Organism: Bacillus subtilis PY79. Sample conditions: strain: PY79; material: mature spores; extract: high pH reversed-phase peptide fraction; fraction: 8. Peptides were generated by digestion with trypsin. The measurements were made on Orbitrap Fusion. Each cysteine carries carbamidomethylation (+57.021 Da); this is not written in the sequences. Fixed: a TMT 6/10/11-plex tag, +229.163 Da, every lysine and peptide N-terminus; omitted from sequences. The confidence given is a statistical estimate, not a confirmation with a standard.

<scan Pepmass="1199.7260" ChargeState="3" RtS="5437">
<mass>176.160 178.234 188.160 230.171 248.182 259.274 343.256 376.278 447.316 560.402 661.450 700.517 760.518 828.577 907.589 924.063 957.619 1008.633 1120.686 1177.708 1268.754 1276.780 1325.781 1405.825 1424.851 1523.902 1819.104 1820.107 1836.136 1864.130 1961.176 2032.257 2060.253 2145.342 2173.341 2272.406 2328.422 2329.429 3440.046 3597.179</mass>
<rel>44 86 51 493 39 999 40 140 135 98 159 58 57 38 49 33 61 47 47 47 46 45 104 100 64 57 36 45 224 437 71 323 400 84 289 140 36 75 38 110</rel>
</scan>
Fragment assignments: y1 at 376.278, y2 at 447.316, y3 at 560.402, y4 at 661.450, y5 at 760.518, y6 at 907.589, y7 at 1008.633, y9 at 1268.754, y10 at 1325.781, y11 at 1424.851, b1 at 343.256, b2 at 700.517, b3 at 828.577, b4 at 957.619, b5 at 1120.686, b6 at 1177.708, b7 at 1276.780, b8 at 1405.825, b10 at 1864.130, b11 at 1961.176, b12 at 2060.253, b13 at 2173.341, b14 at 2272.406, b15 at 2329.429, b10-NH3^2+ at 924.063, a10 at 1836.136, a12 at 2032.257, a13 at 2145.342, parent at 3597.179, cleaved tag at 230.171
Candidate peptides: {"IKQEYGVETKPVIVGPYTFVTLAK": "high"}
Chemical formula: C159[13C]16H282N32[15N]4O43
Calculated mass: 3596.1405 Da
Precursor mass error: +4.4 ppm
Matched intensity: 74%
Bonds covered: 21 of 23
Measured neutral mass: 3596.156 Da
Residues the ladder does not order: T9-K10, P16-Y17